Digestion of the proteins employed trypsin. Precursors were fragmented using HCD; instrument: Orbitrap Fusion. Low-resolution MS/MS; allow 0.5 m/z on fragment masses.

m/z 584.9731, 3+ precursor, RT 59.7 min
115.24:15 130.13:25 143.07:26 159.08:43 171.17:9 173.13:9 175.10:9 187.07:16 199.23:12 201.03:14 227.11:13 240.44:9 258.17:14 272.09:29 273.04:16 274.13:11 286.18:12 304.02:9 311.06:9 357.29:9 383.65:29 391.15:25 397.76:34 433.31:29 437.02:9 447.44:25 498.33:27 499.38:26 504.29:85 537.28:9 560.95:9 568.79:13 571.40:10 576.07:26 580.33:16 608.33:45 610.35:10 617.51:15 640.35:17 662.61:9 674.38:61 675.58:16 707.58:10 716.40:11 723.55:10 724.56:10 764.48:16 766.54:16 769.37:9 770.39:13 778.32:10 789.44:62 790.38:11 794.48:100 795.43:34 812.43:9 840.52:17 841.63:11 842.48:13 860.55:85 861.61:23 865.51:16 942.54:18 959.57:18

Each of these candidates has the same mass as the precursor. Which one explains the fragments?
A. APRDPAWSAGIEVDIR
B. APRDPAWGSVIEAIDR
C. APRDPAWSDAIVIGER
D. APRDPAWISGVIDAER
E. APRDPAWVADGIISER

Option E.

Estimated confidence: 0.99
Matched peaks:
m/z 794.48: b7
m/z 860.55: y8
m/z 504.29: y4
m/z 789.44: y7
m/z 674.38: y6
m/z 608.33: b6
m/z 159.08: Imm-W
m/z 397.76: b7(2+)
m/z 795.43: b7 iso1
m/z 391.15: y3
m/z 447.44: b8(2+)
m/z 861.61: y8 iso1
m/z 942.54: y9-17
m/z 959.57: y9
m/z 580.33: a6
m/z 675.58: y6 iso1
m/z 617.51: y5
m/z 568.79: b11(2+)
m/z 286.18: y2-18
m/z 790.38: y7 iso1
m/z 716.40: b14-18(2+)
m/z 175.10: y1
m/z 537.28: b5